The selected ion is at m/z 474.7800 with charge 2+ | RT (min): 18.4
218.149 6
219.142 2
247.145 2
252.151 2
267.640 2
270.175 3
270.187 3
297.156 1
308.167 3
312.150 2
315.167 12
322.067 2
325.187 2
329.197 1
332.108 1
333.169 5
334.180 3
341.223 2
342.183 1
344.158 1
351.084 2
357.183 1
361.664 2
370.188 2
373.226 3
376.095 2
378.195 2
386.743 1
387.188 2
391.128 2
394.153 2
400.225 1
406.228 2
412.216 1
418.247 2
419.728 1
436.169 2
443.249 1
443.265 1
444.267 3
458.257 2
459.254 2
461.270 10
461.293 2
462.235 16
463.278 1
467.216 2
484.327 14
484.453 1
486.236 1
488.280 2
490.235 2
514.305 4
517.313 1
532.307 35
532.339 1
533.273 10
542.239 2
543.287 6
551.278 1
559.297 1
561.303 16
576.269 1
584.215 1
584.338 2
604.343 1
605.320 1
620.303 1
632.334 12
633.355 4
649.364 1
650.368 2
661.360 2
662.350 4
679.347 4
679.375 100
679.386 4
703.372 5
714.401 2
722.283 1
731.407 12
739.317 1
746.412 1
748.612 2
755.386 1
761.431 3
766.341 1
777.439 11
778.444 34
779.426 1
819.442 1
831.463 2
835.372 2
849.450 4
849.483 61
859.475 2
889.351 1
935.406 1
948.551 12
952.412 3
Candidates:
- VAVFAKDAK (confident, 99%)
Elemental formula: C44H73N11O12; Explained intensity: 58%; Protein's organism: Caulobacter vibrioides; Observed mass: 947.545 Da; Order taken from the database: K6-D7, A8-K9
Peaks accounted for: 218.149 (y2), 247.145 (internal VF), 315.167 (y3-H2O), 461.270 (y4), 462.235 (internal FAKD), 488.280 (b5), 532.307 (y5), 661.360 (y6-H2O), 662.350 (y6-NH3), 679.375 (y6), 731.407 (b7), 778.444 (y7), 831.463 (y8-H2O), 849.483 (y8), 948.551 (prec)

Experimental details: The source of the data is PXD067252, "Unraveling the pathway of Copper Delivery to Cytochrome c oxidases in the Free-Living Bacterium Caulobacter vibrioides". This one is from Caulobacter vibrioides NA1000. The sample: strain: NA1000; material: whole cells. The enzyme used for digestion was trypsin. Note that the instrument was timsTOF Pro.